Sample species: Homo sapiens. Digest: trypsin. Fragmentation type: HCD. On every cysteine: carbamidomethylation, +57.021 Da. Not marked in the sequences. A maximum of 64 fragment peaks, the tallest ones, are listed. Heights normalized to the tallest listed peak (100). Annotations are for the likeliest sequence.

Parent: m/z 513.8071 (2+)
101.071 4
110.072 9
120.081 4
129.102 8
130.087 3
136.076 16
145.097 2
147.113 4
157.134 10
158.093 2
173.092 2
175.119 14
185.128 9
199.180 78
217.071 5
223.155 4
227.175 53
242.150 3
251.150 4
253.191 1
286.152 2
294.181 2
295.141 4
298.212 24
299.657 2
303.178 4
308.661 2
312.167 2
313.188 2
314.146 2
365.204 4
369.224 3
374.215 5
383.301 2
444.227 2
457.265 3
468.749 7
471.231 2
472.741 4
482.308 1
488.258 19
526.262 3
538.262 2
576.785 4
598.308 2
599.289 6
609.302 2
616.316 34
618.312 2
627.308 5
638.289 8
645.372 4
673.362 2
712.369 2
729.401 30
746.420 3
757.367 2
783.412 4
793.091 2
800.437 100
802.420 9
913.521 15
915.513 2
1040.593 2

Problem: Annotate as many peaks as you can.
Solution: 175.119 -> y1+ +R; 303.178 -> y2+ +Q; 374.215 -> y3+ +A; 488.258 -> y4+ +N; 616.316 -> y5+ +Q; 308.661 -> y5++; 729.401 -> y6+ +L; 365.204 -> y6++; 800.437 -> y7+ +A; 913.521 -> y8+ +L; 457.265 -> y8++; 227.175 -> b2+ +IL; 298.212 -> b3+ +A; 158.093 -> y1-NH3+; 286.152 -> y2-NH3+; 471.231 -> y4-NH3+; 599.289 -> y5-NH3+; 712.369 -> y6-NH3+; 783.412 -> y7-NH3+; 199.180 -> a2+; 157.134 -> LA-CO internal; 185.128 -> LA internal; 242.150 -> LQ internal; 313.188 -> ALQ internal; 314.146 -> QNA internal; 101.071 -> imm(Q)

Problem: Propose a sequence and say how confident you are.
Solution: ILALQNAQR
Confidence in the match: firm, 99%

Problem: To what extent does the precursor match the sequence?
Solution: Computed m/z 513.8064, giving +1.4 ppm error.

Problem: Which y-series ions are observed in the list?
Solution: y1, y2, y3, y4, y5, y6, y7 and y8.